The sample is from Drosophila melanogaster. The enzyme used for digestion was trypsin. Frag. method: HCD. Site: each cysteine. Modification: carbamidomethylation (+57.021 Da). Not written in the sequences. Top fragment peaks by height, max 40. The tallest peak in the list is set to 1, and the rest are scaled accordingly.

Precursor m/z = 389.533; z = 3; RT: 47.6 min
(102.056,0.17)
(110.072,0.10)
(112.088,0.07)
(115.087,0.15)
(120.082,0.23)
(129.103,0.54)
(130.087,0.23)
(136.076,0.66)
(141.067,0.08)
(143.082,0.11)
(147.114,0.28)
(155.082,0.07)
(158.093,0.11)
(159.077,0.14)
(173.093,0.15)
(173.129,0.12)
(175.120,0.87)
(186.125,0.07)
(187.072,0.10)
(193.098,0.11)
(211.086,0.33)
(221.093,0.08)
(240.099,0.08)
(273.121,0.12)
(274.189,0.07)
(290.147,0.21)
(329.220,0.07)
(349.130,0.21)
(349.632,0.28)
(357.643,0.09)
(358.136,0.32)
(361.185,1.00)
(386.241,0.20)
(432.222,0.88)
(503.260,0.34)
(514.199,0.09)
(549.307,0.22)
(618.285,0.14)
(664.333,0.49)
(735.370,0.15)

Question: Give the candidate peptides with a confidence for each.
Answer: {"KTVGYDAAADR": "99%"}

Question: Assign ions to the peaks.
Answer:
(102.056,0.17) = none
(110.072,0.10) = none
(112.088,0.07) = immonium R-NH3
(115.087,0.15) = internal AA-CO
(120.082,0.23) = none
(129.103,0.54) = none
(130.087,0.23) = none
(136.076,0.66) = immonium Y
(141.067,0.08) = none
(143.082,0.11) = internal AA
(147.114,0.28) = none
(155.082,0.07) = none
(158.093,0.11) = y1-NH3
(159.077,0.14) = internal DA-CO
(173.093,0.15) = none
(173.129,0.12) = none
(175.120,0.87) = y1
(186.125,0.07) = none
(187.072,0.10) = internal DA
(193.098,0.11) = internal GY-CO
(211.086,0.33) = none
(221.093,0.08) = internal GY
(240.099,0.08) = none
(273.121,0.12) = y2-NH3
(274.189,0.07) = none
(290.147,0.21) = y2
(329.220,0.07) = b3
(349.130,0.21) = none
(349.632,0.28) = none
(357.643,0.09) = none
(358.136,0.32) = none
(361.185,1.00) = y3
(386.241,0.20) = b4
(432.222,0.88) = y4
(503.260,0.34) = y5
(514.199,0.09) = none
(549.307,0.22) = b5
(618.285,0.14) = y6
(664.333,0.49) = b6
(735.370,0.15) = b7

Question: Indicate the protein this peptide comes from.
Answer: Serpin, putative (Spn43Ab, Q9U5W8), residues 19 to 29.

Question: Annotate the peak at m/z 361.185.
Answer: m/z: 361.185 | Ion: y3 | Description: the last 3 residues (ADR), charge 1+

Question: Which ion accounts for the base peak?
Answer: You are looking at y3 at m/z 361.185, which corresponds to the last 3 residues (ADR), charge 1+.